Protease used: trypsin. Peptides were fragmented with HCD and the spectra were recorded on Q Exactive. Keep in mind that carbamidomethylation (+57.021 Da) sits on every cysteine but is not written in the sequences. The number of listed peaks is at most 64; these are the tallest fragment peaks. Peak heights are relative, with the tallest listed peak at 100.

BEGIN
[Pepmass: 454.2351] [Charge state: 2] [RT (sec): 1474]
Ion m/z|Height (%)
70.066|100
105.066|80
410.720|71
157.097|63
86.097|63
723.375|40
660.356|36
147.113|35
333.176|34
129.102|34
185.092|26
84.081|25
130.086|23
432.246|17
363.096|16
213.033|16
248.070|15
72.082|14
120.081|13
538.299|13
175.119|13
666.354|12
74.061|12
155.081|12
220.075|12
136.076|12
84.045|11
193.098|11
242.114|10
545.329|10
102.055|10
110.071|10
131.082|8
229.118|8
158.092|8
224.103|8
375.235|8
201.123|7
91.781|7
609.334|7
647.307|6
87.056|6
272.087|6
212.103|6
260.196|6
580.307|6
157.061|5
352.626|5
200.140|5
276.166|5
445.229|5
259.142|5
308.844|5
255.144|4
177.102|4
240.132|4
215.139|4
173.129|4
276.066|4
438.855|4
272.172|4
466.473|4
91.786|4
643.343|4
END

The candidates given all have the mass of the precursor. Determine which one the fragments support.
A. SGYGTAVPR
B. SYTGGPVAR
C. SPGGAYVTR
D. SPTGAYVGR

SPGGAYVTR, listed as C.

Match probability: 99%
What each peak is:
| m/z | ion |
|---|---|
| 175.119 | y1 +R |
| 276.166 | y2 +T |
| 375.235 | y3 +V |
| 538.299 | y4 +Y |
| 609.334 | y5 +A |
| 666.354 | y6 +G |
| 723.375 | y7 +G |
| 410.720 | y8^2 +P |
| 185.092 | b2 +SP |
| 242.114 | b3 +G |
| 158.092 | y1-NH3 |
| 259.142 | y2-NH3 |
| 224.103 | b3-H2O |
| 157.097 | a2 |
| 445.229 | p-H2O^2 |
| 212.103 | internal PGG |
| 70.066 | immonium P |
| 72.082 | immonium V |
| 74.061 | immonium T |
| 136.076 | immonium Y |